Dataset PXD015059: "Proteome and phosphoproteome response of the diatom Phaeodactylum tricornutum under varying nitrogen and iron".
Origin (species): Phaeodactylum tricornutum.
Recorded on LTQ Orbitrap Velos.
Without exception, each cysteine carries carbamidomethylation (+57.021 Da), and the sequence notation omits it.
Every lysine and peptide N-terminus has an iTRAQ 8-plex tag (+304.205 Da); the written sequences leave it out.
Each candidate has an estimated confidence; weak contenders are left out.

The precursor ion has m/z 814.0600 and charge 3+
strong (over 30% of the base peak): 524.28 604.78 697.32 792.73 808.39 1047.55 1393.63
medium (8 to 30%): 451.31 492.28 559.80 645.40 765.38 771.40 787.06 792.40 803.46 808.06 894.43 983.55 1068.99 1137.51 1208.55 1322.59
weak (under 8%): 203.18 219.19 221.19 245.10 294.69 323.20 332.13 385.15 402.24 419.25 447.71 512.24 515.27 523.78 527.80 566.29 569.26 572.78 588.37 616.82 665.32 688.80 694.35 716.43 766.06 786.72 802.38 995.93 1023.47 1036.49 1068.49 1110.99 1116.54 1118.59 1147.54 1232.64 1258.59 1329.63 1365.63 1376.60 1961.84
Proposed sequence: NM[+15.9949]QAEENANAPM[+15.9949]SAGHK
How sure: 80%
Also possible: NM[+15.9949]QAEENANAP[+15.9949]MSAGHK (15%)
The doubt is over which residue is modified.
Precursor neutral mass: 2439.158 Da
Assignments for the first candidate: int. PM[+15.9949] = 245.10 | y_2++ = 294.69 | y_3++ = 323.20 | int. PM[+15.9949]S = 332.13 | y_5++ = 402.24 | b_1 = 419.25 | y_1 = 451.31 | y_7-CH4SO++ = 492.28 | y_7-H2O++ = 515.27 | y_7++ = 524.28 | y_8-CH4SO++ = 527.80 | y_8++ = 559.80 | b_2 = 566.29 | y_2 = 588.37 | y_9++ = 616.82 | y_3 = 645.40 | b_3 = 694.35 | y_4 = 716.43 | b_4 = 765.38 | prec-CH4SO+++ = 792.73 | y_5 = 803.46 | prec-H2O+++ = 808.06 | prec-NH3+++ = 808.39 | b_5 = 894.43 | y_7-CH4SO = 983.55 | b_6 = 1023.47 | y_7 = 1047.55 | y_8 = 1118.59 | b_7 = 1137.51 | b_8 = 1208.55 | y_9 = 1232.64 | b_9-CH4SO = 1258.59 | b_9 = 1322.59 | b_10-CH4SO = 1329.63 | a_10 = 1365.63 | b_10-NH3 = 1376.60 | b_10 = 1393.63